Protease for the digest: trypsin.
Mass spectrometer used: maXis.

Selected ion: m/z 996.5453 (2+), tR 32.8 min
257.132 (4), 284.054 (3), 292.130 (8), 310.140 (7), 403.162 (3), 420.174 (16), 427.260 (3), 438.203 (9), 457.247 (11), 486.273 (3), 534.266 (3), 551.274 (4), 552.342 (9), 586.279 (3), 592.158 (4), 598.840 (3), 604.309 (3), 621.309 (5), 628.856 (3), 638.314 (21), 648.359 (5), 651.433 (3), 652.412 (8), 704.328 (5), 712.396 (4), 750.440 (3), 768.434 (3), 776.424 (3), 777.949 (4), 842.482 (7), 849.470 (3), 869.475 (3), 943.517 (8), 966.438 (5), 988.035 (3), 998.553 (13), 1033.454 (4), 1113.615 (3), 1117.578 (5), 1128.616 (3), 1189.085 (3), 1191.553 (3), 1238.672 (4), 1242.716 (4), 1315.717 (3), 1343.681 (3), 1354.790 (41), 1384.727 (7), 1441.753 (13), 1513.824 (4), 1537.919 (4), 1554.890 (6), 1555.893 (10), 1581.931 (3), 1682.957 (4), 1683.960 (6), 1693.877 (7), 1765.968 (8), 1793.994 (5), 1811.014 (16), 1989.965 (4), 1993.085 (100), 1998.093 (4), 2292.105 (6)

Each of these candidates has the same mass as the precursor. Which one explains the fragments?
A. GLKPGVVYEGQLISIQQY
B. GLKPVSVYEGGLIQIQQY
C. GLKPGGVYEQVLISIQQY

Candidate A, GLKPGVVYEGQLISIQQY. Match counts for b and y ions: 13 for A, 8 for B and 11 for C.

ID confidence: near certain, 99%
Peaks accounted for: [(292.130, "y2-H2O"), (310.140, "y2"), (438.203, "y3"), (534.266, "y4-NH3"), (551.274, "y4"), (552.342, "b6"), (638.314, "y5"), (712.396, "b14-H2O²⁺"), (777.949, "b15²⁺"), (943.517, "b9"), (988.035, "p-NH3²⁺"), (1128.616, "b11"), (1354.790, "b13"), (1554.890, "b15"), (1555.893, "b15 isotope"), (1682.957, "b16"), (1683.960, "b16 isotope"), (1693.877, "y15"), (1793.994, "b17-NH3"), (1811.014, "b17")]